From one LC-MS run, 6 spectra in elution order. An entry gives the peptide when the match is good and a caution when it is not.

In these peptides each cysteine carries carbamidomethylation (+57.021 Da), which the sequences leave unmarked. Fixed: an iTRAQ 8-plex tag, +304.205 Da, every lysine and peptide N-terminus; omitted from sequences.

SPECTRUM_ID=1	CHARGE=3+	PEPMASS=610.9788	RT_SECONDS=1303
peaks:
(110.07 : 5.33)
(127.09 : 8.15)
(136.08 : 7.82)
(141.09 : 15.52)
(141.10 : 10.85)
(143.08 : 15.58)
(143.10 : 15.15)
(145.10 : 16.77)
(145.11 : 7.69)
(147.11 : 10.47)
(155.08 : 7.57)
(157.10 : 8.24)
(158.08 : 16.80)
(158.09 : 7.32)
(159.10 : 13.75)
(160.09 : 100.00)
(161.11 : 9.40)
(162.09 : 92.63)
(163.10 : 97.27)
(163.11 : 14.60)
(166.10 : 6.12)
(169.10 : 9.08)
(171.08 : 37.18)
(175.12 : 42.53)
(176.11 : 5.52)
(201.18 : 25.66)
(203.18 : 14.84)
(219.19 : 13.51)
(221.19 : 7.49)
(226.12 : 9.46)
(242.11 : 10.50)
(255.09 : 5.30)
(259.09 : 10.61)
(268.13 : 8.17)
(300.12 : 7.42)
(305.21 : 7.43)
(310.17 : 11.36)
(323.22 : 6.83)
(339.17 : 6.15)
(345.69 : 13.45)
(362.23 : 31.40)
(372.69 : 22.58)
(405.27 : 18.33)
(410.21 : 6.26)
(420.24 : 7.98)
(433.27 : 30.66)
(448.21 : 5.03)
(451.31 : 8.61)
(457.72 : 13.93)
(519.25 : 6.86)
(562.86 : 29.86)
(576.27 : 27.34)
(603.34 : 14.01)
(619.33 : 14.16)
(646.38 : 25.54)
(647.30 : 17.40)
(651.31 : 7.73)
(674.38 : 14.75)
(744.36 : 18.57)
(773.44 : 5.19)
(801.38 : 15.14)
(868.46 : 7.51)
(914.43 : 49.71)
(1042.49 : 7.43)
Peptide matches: no confident match

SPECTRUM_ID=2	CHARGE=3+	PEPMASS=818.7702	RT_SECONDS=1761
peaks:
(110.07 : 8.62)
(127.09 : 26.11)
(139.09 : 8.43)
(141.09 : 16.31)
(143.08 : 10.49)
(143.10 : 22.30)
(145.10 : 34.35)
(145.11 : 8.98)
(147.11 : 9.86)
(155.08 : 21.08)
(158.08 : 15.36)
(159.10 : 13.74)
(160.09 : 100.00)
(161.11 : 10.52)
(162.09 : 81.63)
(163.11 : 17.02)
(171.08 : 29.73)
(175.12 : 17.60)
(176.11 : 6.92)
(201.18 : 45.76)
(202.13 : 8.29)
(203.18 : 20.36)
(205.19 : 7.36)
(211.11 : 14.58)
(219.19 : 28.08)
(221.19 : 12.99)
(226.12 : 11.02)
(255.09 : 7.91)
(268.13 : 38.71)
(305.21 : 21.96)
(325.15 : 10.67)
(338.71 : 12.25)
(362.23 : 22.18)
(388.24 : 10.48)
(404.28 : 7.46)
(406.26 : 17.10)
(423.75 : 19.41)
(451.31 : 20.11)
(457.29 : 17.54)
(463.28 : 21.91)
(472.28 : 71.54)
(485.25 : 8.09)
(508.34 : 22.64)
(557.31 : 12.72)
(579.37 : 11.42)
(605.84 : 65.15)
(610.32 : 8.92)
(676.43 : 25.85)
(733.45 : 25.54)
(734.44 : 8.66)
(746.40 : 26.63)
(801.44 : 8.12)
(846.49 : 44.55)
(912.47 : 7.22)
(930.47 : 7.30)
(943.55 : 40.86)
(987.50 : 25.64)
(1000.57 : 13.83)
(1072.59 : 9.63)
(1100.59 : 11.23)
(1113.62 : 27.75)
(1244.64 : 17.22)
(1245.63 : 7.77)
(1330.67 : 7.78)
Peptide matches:
- TGP(ox)P(ox)GPSGISGPP(ox)GPP(ox)GPAGK (moderate, 70%)
Matched peaks:
y1: 451.31
y2: 508.34
y3: 579.37
y4: 676.43
y4 2+: 338.71
y5: 733.45
y6: 846.49
y6 2+: 423.75
y7: 943.55
y7 2+: 472.28
y8: 1000.57
y9: 1113.62
y9 2+: 557.31
y10 2+: 605.84
b1: 406.26
b2: 463.28
b5: 746.40
b7: 930.47
b8: 987.50
b9: 1100.59
b11: 1244.64
b7-H2O: 912.47
a9: 1072.59
internal GP-CO: 127.09
internal GP(ox)-CO: 143.08
internal GP: 155.08
internal GP(ox): 171.08
internal PP(ox): 211.11
internal GPA: 226.12
internal P(ox)GP: 268.13
internal GPP(ox)G: 325.15

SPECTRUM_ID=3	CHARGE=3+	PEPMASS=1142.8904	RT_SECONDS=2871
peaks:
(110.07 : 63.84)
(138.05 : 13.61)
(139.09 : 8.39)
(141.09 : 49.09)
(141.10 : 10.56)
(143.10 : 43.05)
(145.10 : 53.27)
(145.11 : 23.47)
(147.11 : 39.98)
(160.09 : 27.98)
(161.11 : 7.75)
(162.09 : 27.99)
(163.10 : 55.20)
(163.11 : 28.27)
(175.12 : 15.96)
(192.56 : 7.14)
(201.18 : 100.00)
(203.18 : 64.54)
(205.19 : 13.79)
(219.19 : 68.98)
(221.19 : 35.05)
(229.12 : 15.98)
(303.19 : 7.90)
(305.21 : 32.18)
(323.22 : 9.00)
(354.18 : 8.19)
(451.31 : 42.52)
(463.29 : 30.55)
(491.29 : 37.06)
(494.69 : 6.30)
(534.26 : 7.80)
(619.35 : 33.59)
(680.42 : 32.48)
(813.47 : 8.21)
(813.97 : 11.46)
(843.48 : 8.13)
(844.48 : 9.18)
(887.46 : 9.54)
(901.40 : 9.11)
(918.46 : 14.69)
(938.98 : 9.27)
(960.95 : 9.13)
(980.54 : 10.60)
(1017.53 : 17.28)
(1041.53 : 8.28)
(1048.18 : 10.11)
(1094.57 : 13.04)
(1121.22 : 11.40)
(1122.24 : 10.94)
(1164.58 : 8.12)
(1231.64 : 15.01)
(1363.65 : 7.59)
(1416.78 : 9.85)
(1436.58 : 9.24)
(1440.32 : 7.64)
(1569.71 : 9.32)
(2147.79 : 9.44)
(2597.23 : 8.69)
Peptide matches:
- WQQGNVFSCSVM(ox)HEALHNHYTQK with an M+1 precursor (strong, 85%)
- WQQGNVFSCSVMH(ox)EALHNHYTQK with an M+1 precursor (very weak, 5%)
Matched peaks for the leading candidate:
y1: 451.31
y3: 680.42
y4: 843.48
y5: 980.54
y6: 1094.57
y7: 1231.64
b1: 491.29
b2: 619.35
b5: 918.46
b6: 1017.53
a1: 463.29
precursor-CH4SO 3+: 1121.22
imm H: 110.07
whole tag: 305.21
y4 isotope: 844.48

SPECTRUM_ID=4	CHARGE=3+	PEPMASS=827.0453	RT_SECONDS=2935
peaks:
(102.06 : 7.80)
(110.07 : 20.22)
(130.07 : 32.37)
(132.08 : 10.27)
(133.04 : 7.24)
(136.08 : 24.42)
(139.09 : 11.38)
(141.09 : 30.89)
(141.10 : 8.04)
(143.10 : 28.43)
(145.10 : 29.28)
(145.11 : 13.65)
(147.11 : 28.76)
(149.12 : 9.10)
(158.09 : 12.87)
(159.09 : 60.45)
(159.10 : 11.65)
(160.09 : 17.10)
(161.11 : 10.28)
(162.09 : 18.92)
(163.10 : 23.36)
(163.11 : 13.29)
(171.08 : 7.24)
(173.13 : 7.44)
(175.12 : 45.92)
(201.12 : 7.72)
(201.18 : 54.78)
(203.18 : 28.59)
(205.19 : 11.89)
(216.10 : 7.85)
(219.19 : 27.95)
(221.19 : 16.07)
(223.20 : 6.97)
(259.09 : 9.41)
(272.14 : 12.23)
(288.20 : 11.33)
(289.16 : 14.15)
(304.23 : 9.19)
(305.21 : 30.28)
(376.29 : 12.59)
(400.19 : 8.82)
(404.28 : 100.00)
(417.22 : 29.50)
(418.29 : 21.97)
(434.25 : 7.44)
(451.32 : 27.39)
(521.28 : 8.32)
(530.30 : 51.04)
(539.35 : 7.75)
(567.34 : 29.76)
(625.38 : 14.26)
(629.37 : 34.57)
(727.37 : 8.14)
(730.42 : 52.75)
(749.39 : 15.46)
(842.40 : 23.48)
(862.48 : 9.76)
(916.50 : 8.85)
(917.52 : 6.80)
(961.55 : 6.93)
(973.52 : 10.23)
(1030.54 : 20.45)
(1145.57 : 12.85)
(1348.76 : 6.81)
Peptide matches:
- VYCDM(ox)NTEN(deam)GGWTVIQNR with an M+1 precursor (strong, 90%)
Matched peaks:
y1: 175.12
y2: 289.16
y3: 417.22
y4: 530.30
y5: 629.37
y6: 730.42
y7: 916.50
y8: 973.52
y9: 1030.54
y10: 1145.57
b1: 404.28
b2: 567.34
b3: 727.37
b4: 842.40
y1-NH3: 158.09
y2-NH3: 272.14
y3-NH3: 400.19
a1: 376.29
a2: 539.35
internal TV-CO: 173.13
internal TV: 201.12
internal NT: 216.10
imm E: 102.06
imm C(cam): 133.04
imm Y: 136.08
imm W: 159.09

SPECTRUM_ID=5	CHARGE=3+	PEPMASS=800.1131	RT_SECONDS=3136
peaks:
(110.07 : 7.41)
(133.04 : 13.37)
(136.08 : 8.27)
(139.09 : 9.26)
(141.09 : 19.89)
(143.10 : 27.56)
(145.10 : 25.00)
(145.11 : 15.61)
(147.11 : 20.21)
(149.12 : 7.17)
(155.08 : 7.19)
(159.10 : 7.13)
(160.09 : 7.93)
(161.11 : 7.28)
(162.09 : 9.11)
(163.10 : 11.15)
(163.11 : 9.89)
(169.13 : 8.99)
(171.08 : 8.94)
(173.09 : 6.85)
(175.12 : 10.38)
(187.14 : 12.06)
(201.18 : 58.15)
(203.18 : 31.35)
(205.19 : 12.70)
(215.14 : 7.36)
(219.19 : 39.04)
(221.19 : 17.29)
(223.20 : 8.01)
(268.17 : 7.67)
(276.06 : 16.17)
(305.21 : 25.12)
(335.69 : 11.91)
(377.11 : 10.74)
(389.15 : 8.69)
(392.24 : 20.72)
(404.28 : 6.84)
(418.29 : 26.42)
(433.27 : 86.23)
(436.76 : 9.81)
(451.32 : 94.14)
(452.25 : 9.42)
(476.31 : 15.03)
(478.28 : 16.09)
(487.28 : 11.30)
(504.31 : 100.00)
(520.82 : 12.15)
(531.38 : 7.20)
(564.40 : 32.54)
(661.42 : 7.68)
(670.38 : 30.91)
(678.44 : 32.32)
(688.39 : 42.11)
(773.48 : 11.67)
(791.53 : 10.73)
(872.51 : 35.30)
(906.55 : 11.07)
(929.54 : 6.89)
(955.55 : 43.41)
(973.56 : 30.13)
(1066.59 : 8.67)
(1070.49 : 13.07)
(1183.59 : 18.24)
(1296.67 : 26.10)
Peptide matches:
- QAPSIATIGSTCDLNLK with an M+1 precursor (very strong, 99%)
Matched peaks:
y1: 451.32
y2: 564.40
y3: 678.44
y4: 791.53
y5: 906.55
y6: 1066.59
b1: 433.27
b2: 504.31
b4: 688.39
b6: 872.51
b7: 973.56
y3-NH3: 661.42
b2-NH3: 487.28
b4-H2O: 670.38
b7-H2O: 955.55
a2: 476.31
internal AT-H2O: 155.08
internal AT: 173.09
internal TI-CO: 187.14
internal TI: 215.14
internal CD: 276.06
internal TCD: 377.11
internal CDL: 389.15
imm C(cam): 133.04
whole tag: 305.21

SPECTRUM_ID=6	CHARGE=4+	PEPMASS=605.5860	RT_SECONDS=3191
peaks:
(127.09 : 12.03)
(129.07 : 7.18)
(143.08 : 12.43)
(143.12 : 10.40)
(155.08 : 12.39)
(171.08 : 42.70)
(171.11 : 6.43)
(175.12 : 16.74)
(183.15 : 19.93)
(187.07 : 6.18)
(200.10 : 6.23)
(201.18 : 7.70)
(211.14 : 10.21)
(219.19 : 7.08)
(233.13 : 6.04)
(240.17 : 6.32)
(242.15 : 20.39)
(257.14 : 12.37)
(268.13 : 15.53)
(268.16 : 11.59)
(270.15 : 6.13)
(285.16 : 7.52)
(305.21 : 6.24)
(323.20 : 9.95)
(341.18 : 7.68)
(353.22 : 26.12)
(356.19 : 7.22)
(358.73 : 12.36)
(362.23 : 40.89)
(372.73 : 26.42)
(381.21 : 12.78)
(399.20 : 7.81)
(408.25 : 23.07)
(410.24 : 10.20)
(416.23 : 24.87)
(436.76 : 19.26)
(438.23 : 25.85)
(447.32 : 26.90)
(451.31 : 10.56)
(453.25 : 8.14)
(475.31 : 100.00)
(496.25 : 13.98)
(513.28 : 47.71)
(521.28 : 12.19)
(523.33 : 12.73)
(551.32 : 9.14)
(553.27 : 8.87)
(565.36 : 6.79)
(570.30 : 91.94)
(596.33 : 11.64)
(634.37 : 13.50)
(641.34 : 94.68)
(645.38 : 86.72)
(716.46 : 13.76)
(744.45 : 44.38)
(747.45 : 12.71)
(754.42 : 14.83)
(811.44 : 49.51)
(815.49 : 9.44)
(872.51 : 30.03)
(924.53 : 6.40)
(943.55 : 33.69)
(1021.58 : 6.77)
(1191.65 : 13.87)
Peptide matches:
- GLP(ox)GVAGAVGEP(ox)GPLGIAGPP(ox)GAR (moderate, 75%)
Matched peaks:
y1: 175.12
y4: 416.23
y5: 513.28
y5 2+: 257.14
y6: 570.30
y7: 641.34
y8: 754.42
y9: 811.44
y10: 924.53
y11: 1021.58
y13: 1191.65
y13 2+: 596.33
b1: 362.23
b2: 475.31
b4: 645.38
b5: 744.45
b6: 815.49
b7: 872.51
b8: 943.55
y4-NH3: 399.20
y4-NH3 2+: 200.10
y5-NH3: 496.25
y6-NH3: 553.27
a2: 447.32
a5: 716.46
internal GP-CO: 127.09
internal AG: 129.07
internal P(ox)G-CO: 143.08
internal VA-CO: 143.12
internal GP: 155.08
internal P(ox)G: 171.08
internal VA: 171.11
internal PL-CO: 183.15
internal GE: 187.07
internal PL: 211.14
internal GIA: 242.15
internal P(ox)GP: 268.13
internal GPL: 268.16
internal P(ox)GV: 270.15
internal GVAG: 285.16
internal P(ox)GVA: 341.18
internal P(ox)GPL: 381.21
internal P(ox)GPLG: 438.23
internal P(ox)GPLGI: 551.32

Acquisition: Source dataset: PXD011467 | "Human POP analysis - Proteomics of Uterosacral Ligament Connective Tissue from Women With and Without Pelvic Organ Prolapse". organism=Homo sapiens. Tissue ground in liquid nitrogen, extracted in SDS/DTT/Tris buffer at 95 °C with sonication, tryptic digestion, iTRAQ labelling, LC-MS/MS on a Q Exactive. Experimental condition: material: uterosacral ligament connective tissue. The proteins had been digested by trypsin. The instrument in this experiment was Q Exactive.